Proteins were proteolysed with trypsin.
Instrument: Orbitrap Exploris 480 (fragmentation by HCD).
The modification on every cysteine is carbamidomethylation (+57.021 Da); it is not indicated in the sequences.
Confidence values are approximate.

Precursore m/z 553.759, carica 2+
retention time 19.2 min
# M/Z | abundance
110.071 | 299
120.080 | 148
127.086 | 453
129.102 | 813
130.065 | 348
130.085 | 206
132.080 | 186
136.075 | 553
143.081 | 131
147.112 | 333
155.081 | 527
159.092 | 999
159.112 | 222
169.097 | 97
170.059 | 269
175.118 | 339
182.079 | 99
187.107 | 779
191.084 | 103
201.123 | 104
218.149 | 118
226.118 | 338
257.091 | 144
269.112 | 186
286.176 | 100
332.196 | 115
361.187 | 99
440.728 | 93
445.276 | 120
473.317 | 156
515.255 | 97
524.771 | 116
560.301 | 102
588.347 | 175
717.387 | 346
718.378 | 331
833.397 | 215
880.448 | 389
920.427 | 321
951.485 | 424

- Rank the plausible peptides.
  WSDGTDLNAK
Match probability: 0.99

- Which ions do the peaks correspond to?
  129.102,y1-H2O
130.085,y1-NH3
147.112,y1
159.092,imm W
201.123,y2-NH3
218.149,y2
332.196,y3
445.276,y4
560.301,y5
718.378,y7
833.397,y8
920.427,y9

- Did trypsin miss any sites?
  None present.

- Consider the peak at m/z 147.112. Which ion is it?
  The peak at m/z 147.112 is y1: the last residue (K), charge 1+.

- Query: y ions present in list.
  y1, y2, y3, y4, y5, y7, y8 and y9.